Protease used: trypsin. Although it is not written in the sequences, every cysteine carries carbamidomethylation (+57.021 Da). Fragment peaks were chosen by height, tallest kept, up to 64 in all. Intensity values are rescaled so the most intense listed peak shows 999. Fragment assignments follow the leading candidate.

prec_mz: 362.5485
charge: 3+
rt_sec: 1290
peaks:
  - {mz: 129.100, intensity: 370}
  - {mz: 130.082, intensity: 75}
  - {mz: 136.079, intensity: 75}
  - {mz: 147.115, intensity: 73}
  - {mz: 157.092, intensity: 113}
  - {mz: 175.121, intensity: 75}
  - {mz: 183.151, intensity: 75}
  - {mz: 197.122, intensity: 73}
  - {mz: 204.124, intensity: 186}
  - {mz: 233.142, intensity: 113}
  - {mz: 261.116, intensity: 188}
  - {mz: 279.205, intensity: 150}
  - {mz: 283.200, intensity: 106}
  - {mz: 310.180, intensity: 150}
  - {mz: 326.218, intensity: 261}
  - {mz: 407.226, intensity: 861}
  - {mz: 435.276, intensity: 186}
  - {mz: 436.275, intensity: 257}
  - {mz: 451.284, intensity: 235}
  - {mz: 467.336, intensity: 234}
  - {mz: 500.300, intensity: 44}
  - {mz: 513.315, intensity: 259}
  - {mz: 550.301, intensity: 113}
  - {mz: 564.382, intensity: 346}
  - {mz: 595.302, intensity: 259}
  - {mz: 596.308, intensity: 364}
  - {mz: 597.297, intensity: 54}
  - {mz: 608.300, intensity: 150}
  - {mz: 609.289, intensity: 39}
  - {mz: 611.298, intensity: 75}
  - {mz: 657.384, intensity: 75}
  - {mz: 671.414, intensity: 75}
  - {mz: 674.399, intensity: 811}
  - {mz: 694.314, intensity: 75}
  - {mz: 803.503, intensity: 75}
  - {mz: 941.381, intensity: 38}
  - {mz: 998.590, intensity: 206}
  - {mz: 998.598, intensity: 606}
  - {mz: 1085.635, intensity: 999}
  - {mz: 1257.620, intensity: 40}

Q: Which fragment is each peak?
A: 1085.635 prec+, 407.226 y3+, 674.399 y6+, 998.598 y9+, 451.284 y8++, 204.124 y3++, 310.180 y2+, 157.092 a2+, 130.082 y1-NH3+, 136.079 imm. Y, 657.384 y6-NH3+, 147.115 y1+

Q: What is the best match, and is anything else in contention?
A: SPVKPGIPYK
ID confidence: 99%

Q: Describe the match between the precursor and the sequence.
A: Error in ppm: -4.1 (calculated m/z 362.5500).

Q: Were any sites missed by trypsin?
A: None.